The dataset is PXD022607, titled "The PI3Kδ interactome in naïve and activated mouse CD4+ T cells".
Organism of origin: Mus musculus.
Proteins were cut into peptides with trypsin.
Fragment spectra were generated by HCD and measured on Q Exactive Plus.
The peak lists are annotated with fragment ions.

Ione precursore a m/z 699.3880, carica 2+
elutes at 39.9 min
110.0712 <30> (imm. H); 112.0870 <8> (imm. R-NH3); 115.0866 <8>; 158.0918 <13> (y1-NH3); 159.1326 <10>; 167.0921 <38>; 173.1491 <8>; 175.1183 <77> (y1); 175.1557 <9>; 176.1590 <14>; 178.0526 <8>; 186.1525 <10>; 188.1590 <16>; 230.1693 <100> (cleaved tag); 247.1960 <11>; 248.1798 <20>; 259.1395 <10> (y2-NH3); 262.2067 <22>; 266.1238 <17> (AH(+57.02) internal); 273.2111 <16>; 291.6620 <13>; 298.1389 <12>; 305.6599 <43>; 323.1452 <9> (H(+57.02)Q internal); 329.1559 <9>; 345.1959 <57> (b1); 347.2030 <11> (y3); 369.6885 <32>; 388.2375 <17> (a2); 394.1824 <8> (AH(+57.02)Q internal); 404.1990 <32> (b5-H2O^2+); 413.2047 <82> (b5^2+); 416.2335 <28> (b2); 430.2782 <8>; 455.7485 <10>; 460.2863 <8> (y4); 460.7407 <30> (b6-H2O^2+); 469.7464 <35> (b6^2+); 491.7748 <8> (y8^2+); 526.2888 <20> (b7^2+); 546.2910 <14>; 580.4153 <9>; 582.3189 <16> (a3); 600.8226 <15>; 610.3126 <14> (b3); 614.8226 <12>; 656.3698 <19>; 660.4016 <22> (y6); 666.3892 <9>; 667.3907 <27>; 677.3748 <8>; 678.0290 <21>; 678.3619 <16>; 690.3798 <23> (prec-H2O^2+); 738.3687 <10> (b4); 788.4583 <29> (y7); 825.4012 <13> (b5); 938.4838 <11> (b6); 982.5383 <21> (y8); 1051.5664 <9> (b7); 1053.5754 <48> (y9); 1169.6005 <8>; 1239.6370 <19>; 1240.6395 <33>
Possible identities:
1) (+229.16)-DAH(+57.02)QSLLATR	highly likely
PTMs: a TMT 6/10/11-plex tag on the N-terminus and carbamidomethylation on H3
Chemical formula: C56[13C]4H101N18[15N]O19
Calculated monoisotopic mass: 1396.7626 Da
Intensity explained: 61%
Backbone bonds with an ion: 8 of 9
Observed mass: 1396.761 Da